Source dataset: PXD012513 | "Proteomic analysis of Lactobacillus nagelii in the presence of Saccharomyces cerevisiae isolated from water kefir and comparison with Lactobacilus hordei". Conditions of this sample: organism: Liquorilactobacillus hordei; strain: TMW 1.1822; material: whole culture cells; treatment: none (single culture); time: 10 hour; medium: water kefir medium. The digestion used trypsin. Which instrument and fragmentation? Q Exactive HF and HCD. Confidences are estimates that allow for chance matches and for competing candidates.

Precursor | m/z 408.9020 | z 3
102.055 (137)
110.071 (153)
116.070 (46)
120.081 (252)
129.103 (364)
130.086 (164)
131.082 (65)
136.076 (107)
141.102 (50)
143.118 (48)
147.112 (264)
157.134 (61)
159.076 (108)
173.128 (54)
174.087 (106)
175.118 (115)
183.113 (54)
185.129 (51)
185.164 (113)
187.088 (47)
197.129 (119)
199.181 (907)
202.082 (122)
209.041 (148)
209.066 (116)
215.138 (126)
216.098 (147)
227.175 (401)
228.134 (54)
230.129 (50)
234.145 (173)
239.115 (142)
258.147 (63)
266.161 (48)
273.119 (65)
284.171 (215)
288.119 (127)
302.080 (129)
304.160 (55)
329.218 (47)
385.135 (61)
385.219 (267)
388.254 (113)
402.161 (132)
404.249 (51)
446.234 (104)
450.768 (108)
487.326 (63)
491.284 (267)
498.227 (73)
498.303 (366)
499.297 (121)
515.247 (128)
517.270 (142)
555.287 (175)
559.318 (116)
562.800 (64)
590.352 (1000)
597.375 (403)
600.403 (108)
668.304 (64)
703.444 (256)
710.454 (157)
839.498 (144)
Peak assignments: 147.112 y1 | 284.171 y2 | 385.219 y3 | 498.303 y4 | 597.375 y5 | 710.454 y6 | 839.498 y7 | 228.134 b2 | 515.247 b5 | 129.103 y1-H2O | 130.086 y1-NH3 | 266.161 y2-H2O | 273.119 internal NSA | 288.119 internal SAE | 402.161 internal NSAE | 102.055 imm E | 110.071 imm H
Best hit: INSAEIVITHK (almost certain)
Chemical formula: C54H93N15O17 | Calculated mass: 1223.6874 Da | Intensity explained: 32% | Backbone bonds with an ion: 8 of 10 | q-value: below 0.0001 | Organism: Liquorilactobacillus hordei | Precursor neutral mass: 1223.684 Da | Stretches of unproven order: I1-N2, S3-A4